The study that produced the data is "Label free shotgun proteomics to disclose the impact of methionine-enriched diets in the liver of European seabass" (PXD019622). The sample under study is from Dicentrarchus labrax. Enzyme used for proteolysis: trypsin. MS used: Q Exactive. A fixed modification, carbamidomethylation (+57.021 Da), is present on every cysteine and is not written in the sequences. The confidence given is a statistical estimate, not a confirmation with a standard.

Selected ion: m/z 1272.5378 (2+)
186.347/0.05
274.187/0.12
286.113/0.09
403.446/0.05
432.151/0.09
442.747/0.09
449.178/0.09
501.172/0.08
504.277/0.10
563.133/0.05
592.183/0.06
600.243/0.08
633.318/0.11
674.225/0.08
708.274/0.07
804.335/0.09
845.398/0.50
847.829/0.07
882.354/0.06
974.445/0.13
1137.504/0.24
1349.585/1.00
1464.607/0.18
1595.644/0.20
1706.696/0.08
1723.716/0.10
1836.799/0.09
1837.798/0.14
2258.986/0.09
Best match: NGNYCVLQMDPDYEPDETEVR (confidence 99%)
Mods: only the fixed ones
Monoisotopic mass: 2543.0581 Da
Bond coverage: 13 of 20
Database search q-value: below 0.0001
Order not shown by the fragments: N1-N3, C5-V6, P11-D12, P15-D16, T18-E19, V20-R21
Assigned peaks: y2 (274.19) | y4 (504.28) | y5 (633.32) | y7 (845.40) | y8 (974.45) | y9 (1137.50) | y11 (1349.59) | y12 (1464.61) | y13 (1595.64) | y14 (1723.72) | y15 (1836.80) | y18 (2258.99) | b3 (286.11) | b4 (449.18) | b6 (708.27) | y14-NH3 (1706.70) | b4-NH3 (432.15) | b5-NH3 (592.18) | b7-NH3 (804.34) | y15 M+1 (1837.80)